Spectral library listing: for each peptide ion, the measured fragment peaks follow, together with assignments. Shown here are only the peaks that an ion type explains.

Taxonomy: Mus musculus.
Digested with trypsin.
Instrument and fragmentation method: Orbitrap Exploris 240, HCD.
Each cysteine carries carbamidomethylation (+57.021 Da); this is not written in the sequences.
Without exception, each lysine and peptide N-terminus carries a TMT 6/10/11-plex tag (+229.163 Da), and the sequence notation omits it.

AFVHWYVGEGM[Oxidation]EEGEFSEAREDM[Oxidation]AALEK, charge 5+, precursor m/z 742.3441
110.0698	38	imm H
120.0791	71	imm F
159.0894	48	imm W
187.0687	18	int. GE
230.1666	32	whole tag
244.0893	7	int. GEG
342.7002	48	b4++
376.2701	66	y1+
435.7384	68	b5++
448.2686	16	b2+
487.3002	12	y2-H2O+
505.3105	100	y2+
517.2687	65	b6++
547.3357	60	b3+
566.8021	40	b7++
595.3123	24	b8++
618.3929	89	y3+
656.3990	11	a4+
659.8320	27	b9++
684.3916	93	b4+
688.3415	69	b10++
689.4269	21	y4+
760.4636	9	y5+
761.8581	28	b11++
765.8890	29	y12-CH4SO++
797.8871	22	y12++
826.3787	16	b12++
843.4998	11	y6-CH4SO+
870.4680	23	b5+
919.4102	8	b14++
932.4532	25	y15-CH4SO++
932.9536	34	y15-CH4SO++ 13C
964.4511	10	y15++
964.9521	19	y15++ 13C
1033.5294	20	b6+
1132.5977	20	b7+
Est. probability: 0.99

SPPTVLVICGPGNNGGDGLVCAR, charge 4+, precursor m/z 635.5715
133.0412	8	imm C(cam)
155.0792	9	int. GP
175.1162	15	y1+
185.1619	11	int. VL-CO
213.1564	6	int. VL
218.0559	4	int. CG
229.1259	4	y2-NH3+
230.1665	18	whole tag
246.1522	8	y2+
269.1202	7	int. PGN
317.1969	10	b1+
372.1278	5	int. CGPG
389.1542	9	y3-NH3+
395.2230	7	int. PPTV
406.1802	29	y3+
505.2469	50	y4+
508.3042	6	int. PPTVL
584.3503	5	a4+
594.3358	32	b4-H2O+
612.3458	45	b4+
618.3288	9	y5+
643.7898	7	y13++
675.3485	50	y6+
683.4178	17	a5+
693.3995	6	b5-H2O+
711.4114	100	b5+
790.3742	14	y7+
796.4979	5	a6+
824.4938	54	b6+
847.3946	16	y8+
904.4144	23	y9+
923.5599	20	b7+
1001.4228	5	y10-NH3+
1018.4539	10	y10+
1132.4952	4	y11+
1172.4854	4	y12-NH3+
1189.5148	7	y12+
1343.5883	4	y14+
Est. probability: 0.99

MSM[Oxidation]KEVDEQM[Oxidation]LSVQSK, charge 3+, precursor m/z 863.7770
230.1664	98	whole tag
333.2105	13	a1+
361.2052	20	b1+
376.2698	42	y1+
420.2408	17	a2+
448.2357	12	b2+
463.3008	73	y2+
541.2845	10	b5++
574.3299	18	y3-NH3+
591.3571	100	y3+
648.3305	33	b7++
690.4229	58	y4+
712.8511	14	b8++
776.8783	28	b9++
777.4551	100	y5+
842.4435	18	precursor-CH4SO+++
890.5361	44	y6+
973.5725	32	y7-CH4SO+
1017.5654	9	b5-CH4SO+
1101.6292	12	y8-CH4SO+
1230.6682	23	y9-CH4SO+
1231.6628	31	b7-CH4SO+
1345.6932	10	y10-CH4SO+
1360.6962	10	b8-CH4SO+
Est. probability: 0.98

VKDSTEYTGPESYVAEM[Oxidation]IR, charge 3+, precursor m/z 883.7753
136.0735	15	imm Y
175.1160	33	y1+
230.1664	44	whole tag
329.2350	14	b1+
401.2599	75	b3++
444.7746	16	b4++
495.2990	18	b5++
550.8137	13	b6-H2O++
559.8177	100	b6++
571.3109	28	y5-CH4SO+
641.3488	25	b7++
670.3789	34	y6-CH4SO+
682.8659	23	b8-H2O++
691.8727	36	b8++
720.3802	42	b9++
833.4333	19	b11++
862.4385	30	precursor-CH4SO+++
862.7764	61	precursor-CH4SO+++ 13C
867.9387	18	b12-H2O++
876.9407	17	b12++
920.4657	36	y8-CH4SO+
984.4641	18	y8+
1049.5123	20	y9-CH4SO+
1090.6320	16	a6+
1118.6334	23	b6+
1146.5582	35	y10-CH4SO+
1203.5812	40	y11-CH4SO+
1281.6813	18	b7+
Est. probability: 0.99